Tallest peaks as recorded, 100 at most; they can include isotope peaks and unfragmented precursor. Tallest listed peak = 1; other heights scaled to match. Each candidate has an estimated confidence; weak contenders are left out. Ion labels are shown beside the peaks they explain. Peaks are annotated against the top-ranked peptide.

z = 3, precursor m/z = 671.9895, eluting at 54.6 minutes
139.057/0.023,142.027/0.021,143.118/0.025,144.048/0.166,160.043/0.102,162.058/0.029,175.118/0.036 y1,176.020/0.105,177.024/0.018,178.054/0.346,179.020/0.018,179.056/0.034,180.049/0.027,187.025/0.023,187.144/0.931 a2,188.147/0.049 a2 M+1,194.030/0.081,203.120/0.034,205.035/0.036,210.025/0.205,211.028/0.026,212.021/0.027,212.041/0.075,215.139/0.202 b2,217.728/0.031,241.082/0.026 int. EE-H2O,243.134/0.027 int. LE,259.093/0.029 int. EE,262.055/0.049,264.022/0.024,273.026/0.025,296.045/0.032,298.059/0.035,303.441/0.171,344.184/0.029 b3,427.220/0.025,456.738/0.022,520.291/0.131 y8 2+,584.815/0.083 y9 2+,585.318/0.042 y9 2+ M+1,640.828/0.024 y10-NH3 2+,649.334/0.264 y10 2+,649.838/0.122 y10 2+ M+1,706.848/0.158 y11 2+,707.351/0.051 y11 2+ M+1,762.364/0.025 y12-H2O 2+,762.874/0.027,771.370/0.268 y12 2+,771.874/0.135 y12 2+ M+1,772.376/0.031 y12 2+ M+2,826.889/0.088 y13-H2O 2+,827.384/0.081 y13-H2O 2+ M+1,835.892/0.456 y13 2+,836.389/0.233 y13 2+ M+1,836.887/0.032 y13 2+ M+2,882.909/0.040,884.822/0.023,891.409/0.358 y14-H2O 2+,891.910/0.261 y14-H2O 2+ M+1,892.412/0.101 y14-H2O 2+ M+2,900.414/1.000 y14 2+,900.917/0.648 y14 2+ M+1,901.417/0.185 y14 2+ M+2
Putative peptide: TLEEEDEEAFKRQFSR - almost certain
Elemental formula: C86H132N24O32
Monoisotopic mass: 2012.9439 Da
Matched intensity: 76%
Backbone bonds with an ion: 8 of 15
Source protein: Large ribosomal subunit protein uL18 (Dvir\GJ15046, A0A0Q9WH39)
Protein positions: 210-225
Residues the ladder does not order: T1-L2, A9-S15

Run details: Sample organism: Drosophila virilis. Sample conditions: treatment: FLAG pull-down of MSL2vir-FLAG; extract: anti-FLAG affinity purification, on-bead tryptic digest. The digest was prepared with trypsin. Fragmentation: HCD; instrument: Q Exactive HF.